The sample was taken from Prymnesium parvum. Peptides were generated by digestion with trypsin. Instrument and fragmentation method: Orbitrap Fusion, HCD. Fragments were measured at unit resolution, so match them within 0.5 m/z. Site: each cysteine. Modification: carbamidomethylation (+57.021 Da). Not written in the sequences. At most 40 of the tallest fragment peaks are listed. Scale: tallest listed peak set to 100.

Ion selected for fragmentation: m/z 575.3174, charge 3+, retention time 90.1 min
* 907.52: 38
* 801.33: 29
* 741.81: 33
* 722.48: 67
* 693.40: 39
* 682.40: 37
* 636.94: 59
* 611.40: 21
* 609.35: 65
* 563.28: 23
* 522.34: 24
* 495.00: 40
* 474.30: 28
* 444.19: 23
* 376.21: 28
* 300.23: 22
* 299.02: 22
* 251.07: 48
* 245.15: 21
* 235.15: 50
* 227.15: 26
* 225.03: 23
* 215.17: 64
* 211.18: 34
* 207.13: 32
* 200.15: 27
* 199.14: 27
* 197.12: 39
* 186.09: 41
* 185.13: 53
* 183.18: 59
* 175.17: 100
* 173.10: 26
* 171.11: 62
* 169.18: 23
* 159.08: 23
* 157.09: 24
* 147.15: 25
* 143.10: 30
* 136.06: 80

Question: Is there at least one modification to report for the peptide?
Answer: No, there is none to report.

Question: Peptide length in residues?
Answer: Residues: 16.

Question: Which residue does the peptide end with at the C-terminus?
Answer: R, that is, arginine.

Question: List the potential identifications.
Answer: LGAPLFDTQVAHSVLR [99%]

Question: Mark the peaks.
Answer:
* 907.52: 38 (n/a)
* 801.33: 29 (n/a)
* 741.81: 33 (y13++)
* 722.48: 67 (n/a)
* 693.40: 39 (y12++)
* 682.40: 37 (y6)
* 636.94: 59 (y11++)
* 611.40: 21 (y5)
* 609.35: 65 (n/a)
* 563.28: 23 (y10++)
* 522.34: 24 (n/a)
* 495.00: 40 (y13+++)
* 474.30: 28 (y4)
* 444.19: 23 (n/a)
* 376.21: 28 (y10+++)
* 300.23: 22 (b6++)
* 299.02: 22 (n/a)
* 251.07: 48 (n/a)
* 245.15: 21 (n/a)
* 235.15: 50 (n/a)
* 227.15: 26 (n/a)
* 225.03: 23 (n/a)
* 215.17: 64 (n/a)
* 211.18: 34 (n/a)
* 207.13: 32 (n/a)
* 200.15: 27 (n/a)
* 199.14: 27 (n/a)
* 197.12: 39 (n/a)
* 186.09: 41 (n/a)
* 185.13: 53 (n/a)
* 183.18: 59 (n/a)
* 175.17: 100 (y1)
* 173.10: 26 (n/a)
* 171.11: 62 (b2)
* 169.18: 23 (n/a)
* 159.08: 23 (n/a)
* 157.09: 24 (y1-H2O)
* 147.15: 25 (n/a)
* 143.10: 30 (a2)
* 136.06: 80 (n/a)

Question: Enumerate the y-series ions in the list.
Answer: y1, y4, y5, y6, y10, y11, y12 and y13.